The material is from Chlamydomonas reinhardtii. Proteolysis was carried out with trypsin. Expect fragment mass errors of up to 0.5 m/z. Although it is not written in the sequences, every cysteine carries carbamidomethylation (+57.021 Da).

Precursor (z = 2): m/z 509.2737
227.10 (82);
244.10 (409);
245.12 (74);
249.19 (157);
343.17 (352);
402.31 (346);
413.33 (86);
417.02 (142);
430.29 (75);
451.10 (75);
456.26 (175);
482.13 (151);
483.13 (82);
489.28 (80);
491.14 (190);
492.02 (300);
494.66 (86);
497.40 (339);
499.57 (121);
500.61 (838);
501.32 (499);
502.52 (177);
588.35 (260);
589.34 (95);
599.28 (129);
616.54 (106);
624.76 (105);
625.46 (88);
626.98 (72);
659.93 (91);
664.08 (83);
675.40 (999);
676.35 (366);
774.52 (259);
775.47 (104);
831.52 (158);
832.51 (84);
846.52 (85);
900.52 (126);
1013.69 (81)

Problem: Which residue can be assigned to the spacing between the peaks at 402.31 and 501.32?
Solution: The residue mass of valine (V) is 99.07, which matches the gap of 99.01.

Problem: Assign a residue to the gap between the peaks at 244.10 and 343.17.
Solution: Taking the difference yields 99.07, in agreement with valine (V), residue mass 99.07.

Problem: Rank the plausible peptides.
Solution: WGVSSVNLR - 99%

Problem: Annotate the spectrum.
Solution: 675.40: y6, 500.61: prec-H2O 2+, 501.32: y4, 244.10: b2, 676.35: y6 isotope, 343.17: b3, 402.31: y3, 588.35: y5, 774.52: y7, 831.52: y8, 775.47: y7 isotope, 589.34: y5 isotope, 832.51: y8 isotope, 227.10: b2-NH3, 489.28: a5, 430.29: b4

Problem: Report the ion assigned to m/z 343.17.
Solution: The ion at m/z 343.17 is b3, corresponding to the first 3 residues (WGV), charge 1+.

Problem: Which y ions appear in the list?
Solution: y3, y4, y5, y6, y7 and y8.

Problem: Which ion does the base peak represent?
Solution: m/z 675.40: y6, the last 6 residues (SSVNLR), charge 1+.

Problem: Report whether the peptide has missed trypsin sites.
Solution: No missed sites.